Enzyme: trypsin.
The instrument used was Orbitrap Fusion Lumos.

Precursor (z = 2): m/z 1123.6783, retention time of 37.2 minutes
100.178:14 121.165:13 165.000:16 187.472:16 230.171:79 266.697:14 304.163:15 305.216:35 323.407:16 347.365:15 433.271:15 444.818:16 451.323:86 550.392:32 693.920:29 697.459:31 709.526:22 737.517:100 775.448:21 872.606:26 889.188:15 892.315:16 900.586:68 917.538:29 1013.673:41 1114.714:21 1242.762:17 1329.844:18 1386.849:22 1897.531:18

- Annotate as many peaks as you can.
  451.323 y1; 550.392 y2; 697.459 y3; 917.538 y5; 737.517 b1; 900.586 b2; 1013.673 b3; 1114.714 b4; 1242.762 b5; 1386.849 b7; 693.920 b7++; 775.448 b8++; 709.526 a1; 305.216 intact tag

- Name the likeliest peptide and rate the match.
    (+304.21)-K(+304.21)YITQSGYFVK(+304.21)	99%

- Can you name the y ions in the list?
  y1, y2, y3 and y5.

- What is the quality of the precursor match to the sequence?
  The expected m/z is 1123.6719, making the error +5.7 ppm.

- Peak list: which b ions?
  b1, b2, b3, b4, b5, b7 and b8.